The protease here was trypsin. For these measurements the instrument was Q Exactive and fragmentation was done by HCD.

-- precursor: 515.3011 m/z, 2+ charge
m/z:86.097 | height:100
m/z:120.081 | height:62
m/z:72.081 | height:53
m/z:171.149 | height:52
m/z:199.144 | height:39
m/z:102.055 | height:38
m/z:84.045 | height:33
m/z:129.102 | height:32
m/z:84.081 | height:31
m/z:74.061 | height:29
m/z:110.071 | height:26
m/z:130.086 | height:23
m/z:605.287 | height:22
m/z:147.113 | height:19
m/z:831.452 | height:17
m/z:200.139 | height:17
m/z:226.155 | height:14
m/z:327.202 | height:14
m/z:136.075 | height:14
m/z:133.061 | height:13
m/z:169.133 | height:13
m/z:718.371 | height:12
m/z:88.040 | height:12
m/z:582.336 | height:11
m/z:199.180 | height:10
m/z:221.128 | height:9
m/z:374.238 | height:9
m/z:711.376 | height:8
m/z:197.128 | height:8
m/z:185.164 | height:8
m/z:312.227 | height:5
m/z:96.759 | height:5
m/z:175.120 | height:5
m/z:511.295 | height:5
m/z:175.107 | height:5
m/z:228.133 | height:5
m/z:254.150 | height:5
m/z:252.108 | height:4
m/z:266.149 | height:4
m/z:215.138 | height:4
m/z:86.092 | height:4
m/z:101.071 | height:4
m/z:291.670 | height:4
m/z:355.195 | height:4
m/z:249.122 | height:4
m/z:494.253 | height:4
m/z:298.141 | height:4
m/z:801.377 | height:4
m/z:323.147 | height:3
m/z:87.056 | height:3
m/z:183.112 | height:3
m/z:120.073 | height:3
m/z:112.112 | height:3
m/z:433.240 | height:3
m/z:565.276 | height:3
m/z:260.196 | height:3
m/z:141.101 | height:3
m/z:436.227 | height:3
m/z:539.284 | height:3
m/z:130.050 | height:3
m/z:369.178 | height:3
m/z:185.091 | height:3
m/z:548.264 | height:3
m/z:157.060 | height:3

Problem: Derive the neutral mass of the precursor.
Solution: By the relation M = (m/z − 1.00728) × 2, M is 1028.588 Da.

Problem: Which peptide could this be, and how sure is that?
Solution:
1) VVLLGDGTAGK | 99%

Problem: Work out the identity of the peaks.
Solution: 72.081 = imm V; 74.061 = imm T; 84.081 = imm K-NH3; 86.097 = imm L/I; 88.040 = imm D; 129.102 = y1-H2O; 130.086 = y1-NH3; 147.113 = y1; 171.149 = a2; 199.144 = b2; 312.227 = b3; 433.240 = y5; 548.264 = y6; 605.287 = y7; 718.371 = y8; 831.452 = y9

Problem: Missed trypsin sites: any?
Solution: None.